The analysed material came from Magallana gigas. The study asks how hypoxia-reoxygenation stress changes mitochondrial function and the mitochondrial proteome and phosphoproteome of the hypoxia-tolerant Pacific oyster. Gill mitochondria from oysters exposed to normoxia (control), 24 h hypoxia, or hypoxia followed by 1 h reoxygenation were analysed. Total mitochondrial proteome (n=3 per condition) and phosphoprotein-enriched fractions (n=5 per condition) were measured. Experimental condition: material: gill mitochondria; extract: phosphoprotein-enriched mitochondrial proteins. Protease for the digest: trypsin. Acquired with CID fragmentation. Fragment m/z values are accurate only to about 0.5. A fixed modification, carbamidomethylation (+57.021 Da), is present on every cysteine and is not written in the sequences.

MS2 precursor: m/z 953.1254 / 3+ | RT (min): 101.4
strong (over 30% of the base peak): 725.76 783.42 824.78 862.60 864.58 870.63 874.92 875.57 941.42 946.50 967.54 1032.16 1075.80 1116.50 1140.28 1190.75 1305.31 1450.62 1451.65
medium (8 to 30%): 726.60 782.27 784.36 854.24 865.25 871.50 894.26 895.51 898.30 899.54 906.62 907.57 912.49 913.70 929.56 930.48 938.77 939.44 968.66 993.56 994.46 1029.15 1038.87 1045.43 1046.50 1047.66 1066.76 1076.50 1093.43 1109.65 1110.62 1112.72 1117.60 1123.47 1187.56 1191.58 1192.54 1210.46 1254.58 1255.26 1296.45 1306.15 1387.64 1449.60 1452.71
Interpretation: TFTQTESEGQTPLHIAAVYGSYETAR
Confidence in the match: almost certain
PTMs: none
Chemical formula: C125H189N33O44
Calculated monoisotopic mass: 2856.3566 Da
Precursor mass error: -0.8 ppm
Share of listed intensity explained: 44%
Cleavages seen: 14 of 25
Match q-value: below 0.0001
Interpreted peaks:
y7	783.42
y8	946.50
y9	1045.43
y10	1116.50
y11	1187.56
y15²⁺	824.78
y16²⁺	874.92
y18²⁺	967.54
y19²⁺	1032.16
y20²⁺	1075.80
y21²⁺	1140.28
y22²⁺	1190.75
y23²⁺	1254.58
y24²⁺	1305.31
y24³⁺	870.63
b10	1109.65
b11	1210.46
b20²⁺ or y20-H2O²⁺	1066.76
y7 13C	784.36
y9 13C	1046.50
y10 13C	1117.60